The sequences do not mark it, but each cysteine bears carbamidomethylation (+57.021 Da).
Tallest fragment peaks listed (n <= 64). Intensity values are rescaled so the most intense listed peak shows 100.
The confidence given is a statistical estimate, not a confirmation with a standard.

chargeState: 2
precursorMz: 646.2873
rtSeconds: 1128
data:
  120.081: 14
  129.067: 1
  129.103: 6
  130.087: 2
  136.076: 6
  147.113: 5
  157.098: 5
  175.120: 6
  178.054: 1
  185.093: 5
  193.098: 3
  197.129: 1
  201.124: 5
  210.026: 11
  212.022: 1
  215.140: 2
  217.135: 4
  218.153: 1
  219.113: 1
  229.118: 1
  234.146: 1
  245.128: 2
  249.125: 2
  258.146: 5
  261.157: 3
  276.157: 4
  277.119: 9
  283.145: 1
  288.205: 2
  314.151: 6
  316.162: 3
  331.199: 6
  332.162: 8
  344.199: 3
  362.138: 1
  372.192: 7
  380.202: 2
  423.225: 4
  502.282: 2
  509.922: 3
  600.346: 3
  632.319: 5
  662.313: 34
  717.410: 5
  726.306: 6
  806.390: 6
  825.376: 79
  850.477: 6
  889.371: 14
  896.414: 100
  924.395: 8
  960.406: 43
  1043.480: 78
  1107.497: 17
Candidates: {"SPFAYCM[Oxidation]MIR": "50%", "SPFAYCMM[Oxidation]IR": "45%"}
Measured neutral mass: 1290.560 Da
Fragment matches (first sequence): 120.08 imm. F, 136.08 imm. Y, 157.10 a2+, 175.12 y1+, 185.09 b2+, 288.21 y2+, 314.15 b3-H2O+, 332.16 b3+, 502.28 y4-CH4SO+, 662.31 y5-CH4SO+, 726.31 b6+, 825.38 y6-CH4SO+, 889.37 y6+, 896.41 y7-CH4SO+, 960.41 y7+, 1043.48 y8-CH4SO+, 1107.50 y8+

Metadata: Protease for the digest: trypsin.